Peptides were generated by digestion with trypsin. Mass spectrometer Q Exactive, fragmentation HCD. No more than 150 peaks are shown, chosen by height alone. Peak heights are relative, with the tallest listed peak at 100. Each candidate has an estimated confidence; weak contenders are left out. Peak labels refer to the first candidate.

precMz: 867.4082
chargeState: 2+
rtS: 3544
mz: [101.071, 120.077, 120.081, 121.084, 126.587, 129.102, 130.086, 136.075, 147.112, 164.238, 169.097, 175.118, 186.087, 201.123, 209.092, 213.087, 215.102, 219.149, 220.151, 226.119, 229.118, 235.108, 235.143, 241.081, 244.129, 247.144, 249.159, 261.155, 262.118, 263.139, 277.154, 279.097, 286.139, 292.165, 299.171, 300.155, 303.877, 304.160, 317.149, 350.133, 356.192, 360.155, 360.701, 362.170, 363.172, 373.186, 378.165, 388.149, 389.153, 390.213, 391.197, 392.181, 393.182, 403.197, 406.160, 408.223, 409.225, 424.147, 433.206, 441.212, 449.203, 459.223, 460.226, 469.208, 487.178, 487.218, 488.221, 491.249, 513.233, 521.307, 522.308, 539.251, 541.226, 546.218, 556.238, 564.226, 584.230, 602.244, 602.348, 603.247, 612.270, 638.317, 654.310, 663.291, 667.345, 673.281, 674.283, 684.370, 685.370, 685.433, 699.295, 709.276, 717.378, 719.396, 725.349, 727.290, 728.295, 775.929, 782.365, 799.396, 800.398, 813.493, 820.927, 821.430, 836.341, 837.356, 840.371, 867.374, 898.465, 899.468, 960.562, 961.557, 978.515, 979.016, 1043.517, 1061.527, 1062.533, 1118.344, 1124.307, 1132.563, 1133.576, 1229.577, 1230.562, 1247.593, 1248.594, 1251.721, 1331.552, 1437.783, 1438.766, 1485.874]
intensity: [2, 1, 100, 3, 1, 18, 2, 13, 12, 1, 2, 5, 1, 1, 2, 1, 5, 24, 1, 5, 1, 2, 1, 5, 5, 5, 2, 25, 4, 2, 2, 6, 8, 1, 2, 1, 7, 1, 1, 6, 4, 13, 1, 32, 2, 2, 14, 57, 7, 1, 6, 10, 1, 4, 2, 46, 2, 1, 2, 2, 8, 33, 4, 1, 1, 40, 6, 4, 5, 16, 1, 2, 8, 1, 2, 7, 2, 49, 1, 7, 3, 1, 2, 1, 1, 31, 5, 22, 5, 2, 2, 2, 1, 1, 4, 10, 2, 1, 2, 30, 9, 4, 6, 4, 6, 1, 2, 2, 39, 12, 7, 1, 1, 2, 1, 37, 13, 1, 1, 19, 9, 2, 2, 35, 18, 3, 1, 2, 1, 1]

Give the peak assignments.
147.112: y1, 261.155: y2, 408.223: y3, 521.307: y4, 684.370: y5, 799.396: y6, 898.465: y7, 1061.527: y8, 1132.563: y9, 1247.593: y10, 241.081: b2, 388.149: b3, 487.218: b4, 602.244: b5, 673.281: b6, 836.341: b7, 129.102: y1-H2O, 130.086: y1-NH3, 244.129: y2-NH3, 390.213: y3-H2O, 391.197: y3-NH3, 667.345: y5-NH3, 782.365: y6-NH3, 1043.517: y8-H2O, 1229.577: y10-H2O, 1230.562: y10-NH3, 469.208: b4-H2O, 584.230: b5-H2O, 213.087: a2, 360.155: a3, 459.223: a4, 215.102: internal VD, 219.149: internal FV-CO, 235.108: internal AY, 235.143: internal YV-CO, 247.144: internal FV, 249.159: internal YI-CO, 262.118: internal FN, 263.139: internal YV, 277.154: internal YI, 279.097: internal DY, 286.139: internal VDA, 350.133: internal DAY, 362.170: internal FVD, 378.165: internal YVD, 392.181: internal DYI, 433.206: internal FVDA, 449.203: internal VDAY, 491.249: internal VDYI, 539.251: internal DYIF, 541.226: internal YVDY, 101.071: immonium Q, 120.081: immonium F, 136.075: immonium Y, 121.084: immonium F 13C, 220.151: internal FV-CO 13C, 363.172: internal FVD 13C, 389.153: b3 13C, 393.182: internal DYI 13C, 409.225: y3 13C, 460.226: a4 13C, 488.221: b4 13C, 522.308: y4 13C, 603.247: b5 13C, 674.283: b6 13C, 685.370: y5 13C, 800.398: y6 13C, 899.468: y7 13C, 1062.533: y8 13C, 1133.576: y9 13C, 1248.594: y10 13C

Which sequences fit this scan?
[Gln->pyro-Glu]-QEFVDAYVDYIFNK
Confidence: 99%

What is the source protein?
Probable E3 ubiquitin-protein ligase HERC4 (HERC4, Q5GLZ8), residues 894 to 907.

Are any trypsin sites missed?
Zero missed sites.